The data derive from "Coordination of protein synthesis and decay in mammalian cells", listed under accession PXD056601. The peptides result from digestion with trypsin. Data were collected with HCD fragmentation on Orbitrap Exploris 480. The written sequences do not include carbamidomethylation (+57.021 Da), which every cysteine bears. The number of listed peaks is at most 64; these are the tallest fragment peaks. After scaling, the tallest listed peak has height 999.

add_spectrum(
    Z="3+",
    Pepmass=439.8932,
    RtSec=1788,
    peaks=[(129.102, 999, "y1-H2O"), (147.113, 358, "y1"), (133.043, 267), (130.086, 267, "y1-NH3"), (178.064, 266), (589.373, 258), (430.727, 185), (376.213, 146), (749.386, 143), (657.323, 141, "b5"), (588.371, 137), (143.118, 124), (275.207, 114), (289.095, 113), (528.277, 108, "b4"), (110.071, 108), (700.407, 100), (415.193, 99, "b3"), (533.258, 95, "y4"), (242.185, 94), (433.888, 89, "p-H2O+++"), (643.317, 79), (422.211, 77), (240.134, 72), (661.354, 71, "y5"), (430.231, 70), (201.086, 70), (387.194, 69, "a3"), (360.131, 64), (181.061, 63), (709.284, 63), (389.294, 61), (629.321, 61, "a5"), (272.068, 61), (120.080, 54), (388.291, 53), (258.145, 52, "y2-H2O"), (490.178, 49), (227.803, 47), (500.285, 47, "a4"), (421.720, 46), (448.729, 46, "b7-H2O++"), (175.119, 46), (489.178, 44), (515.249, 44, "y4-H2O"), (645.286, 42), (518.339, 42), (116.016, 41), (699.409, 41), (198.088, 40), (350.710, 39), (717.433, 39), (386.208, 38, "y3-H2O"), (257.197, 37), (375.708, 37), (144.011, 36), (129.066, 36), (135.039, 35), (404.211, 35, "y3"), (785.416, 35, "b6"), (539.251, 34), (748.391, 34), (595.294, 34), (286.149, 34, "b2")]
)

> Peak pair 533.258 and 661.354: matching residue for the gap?
They sit 128.096 apart, and that matches lysine (K) (residue mass 128.095).

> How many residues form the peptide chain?
10 residues in total.

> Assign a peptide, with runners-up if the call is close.
ERELEKEQEK
Certainty: 99%
Likely interfering peptide: CQAELKK (2+), giving y2 275.21, b2 289.10, b3 360.13, y3 388.29, b4 489.18, y5 588.37